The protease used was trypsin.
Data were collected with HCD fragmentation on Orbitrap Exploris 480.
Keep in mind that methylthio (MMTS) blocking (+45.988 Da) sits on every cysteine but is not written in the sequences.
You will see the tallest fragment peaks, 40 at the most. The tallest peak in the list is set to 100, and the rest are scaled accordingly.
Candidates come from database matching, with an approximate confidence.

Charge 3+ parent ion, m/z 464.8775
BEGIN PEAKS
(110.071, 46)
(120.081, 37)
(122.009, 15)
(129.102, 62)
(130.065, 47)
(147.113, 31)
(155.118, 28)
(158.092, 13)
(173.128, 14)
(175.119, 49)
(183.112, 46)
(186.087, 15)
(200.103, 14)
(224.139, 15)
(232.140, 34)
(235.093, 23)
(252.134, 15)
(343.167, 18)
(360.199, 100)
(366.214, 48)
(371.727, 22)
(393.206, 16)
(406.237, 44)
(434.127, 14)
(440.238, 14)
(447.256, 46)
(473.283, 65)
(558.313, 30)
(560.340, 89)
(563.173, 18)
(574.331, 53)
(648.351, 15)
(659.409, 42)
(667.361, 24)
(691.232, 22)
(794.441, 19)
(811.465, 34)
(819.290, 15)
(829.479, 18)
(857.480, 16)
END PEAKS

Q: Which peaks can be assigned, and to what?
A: y1 175.119 | y2 232.140 | y3 360.199 | y4 473.283 | y5 574.331 | b3 434.127 | b4 563.173 | b5 691.232 | b6 819.290 | y1-NH3 158.092 | a1 122.009 | imm H 110.071 | imm F 120.081

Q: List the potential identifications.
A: {"CFHEQQTLQGR": 0.99}

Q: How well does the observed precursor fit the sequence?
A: Calculated m/z: 464.8764; error: +2.3 ppm.

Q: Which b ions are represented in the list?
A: b3, b4, b5 and b6.

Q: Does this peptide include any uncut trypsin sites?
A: None present.

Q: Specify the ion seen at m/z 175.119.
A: What appears at m/z 175.119 is y1, namely the last residue (R), charge 1+.